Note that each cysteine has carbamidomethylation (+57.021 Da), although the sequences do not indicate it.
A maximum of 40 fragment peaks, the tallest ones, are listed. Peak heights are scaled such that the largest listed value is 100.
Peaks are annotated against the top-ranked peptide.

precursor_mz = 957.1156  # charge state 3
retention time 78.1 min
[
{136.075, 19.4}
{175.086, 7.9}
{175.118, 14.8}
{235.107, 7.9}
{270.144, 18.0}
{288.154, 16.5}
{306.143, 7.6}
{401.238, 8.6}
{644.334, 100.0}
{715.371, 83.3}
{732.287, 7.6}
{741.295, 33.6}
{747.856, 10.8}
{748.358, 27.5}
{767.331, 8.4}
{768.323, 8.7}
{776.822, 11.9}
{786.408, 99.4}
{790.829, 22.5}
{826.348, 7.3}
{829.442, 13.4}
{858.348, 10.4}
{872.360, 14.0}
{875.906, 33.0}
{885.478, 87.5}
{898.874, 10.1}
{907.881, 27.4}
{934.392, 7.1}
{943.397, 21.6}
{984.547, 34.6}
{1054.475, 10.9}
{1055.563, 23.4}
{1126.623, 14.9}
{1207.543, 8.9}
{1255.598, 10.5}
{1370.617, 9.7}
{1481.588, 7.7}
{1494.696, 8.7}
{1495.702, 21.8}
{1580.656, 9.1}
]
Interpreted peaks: [(175.118, "y1 +R"), (644.334, "y6"), (715.371, "y7 +A"), (786.408, "y8 +A"), (885.478, "y9 +V"), (984.547, "y10 +V"), (1126.623, "y12 +AA"), (288.154, "b3 +STV"), (401.238, "b4 +L"), (1481.588, "b13"), (741.295, "b13²⁺"), (1580.656, "b14 +V"), (790.829, "b14²⁺"), (872.360, "b15²⁺ +Y"), (907.881, "b16²⁺ +A"), (943.397, "b17²⁺ +A"), (270.144, "b3-H2O"), (732.287, "b13-H2O²⁺"), (898.874, "b16-H2O²⁺"), (934.392, "b17-H2O²⁺"), (235.107, "int. YA"), (306.143, "int. YAA"), (136.075, "Y immonium")]
Best candidate: STVLGCEECKDSDVYAAVVAAPGVSER
P(correct): 90%
PTMs: only the fixed ones
Chemical formula: C119H193N33O45S2
Monoisotopic mass: 2868.3270 Da
Mass error: -0.7 ppm
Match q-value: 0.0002
From protein: Zeaxanthin epoxidase, chloroplastic (AXG93_2381s1240, A0A176VND1)
Order not shown by the fragments: S1-V3, G5-D13, P22-E26

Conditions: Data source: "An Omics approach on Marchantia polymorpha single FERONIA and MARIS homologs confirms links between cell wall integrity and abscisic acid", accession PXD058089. The biological material was derived from Marchantia polymorpha. The sample: run type: fraction series; material: thallus with rhizoids; pooled conditions: Tak-1, Tak-2, Mpfer-1, Mpmri-1; extract: strong cation exchange fractionation; fraction: SCX fraction 5. The sample was digested using trypsin. Instrument: Q Exactive Plus (fragmentation by HCD).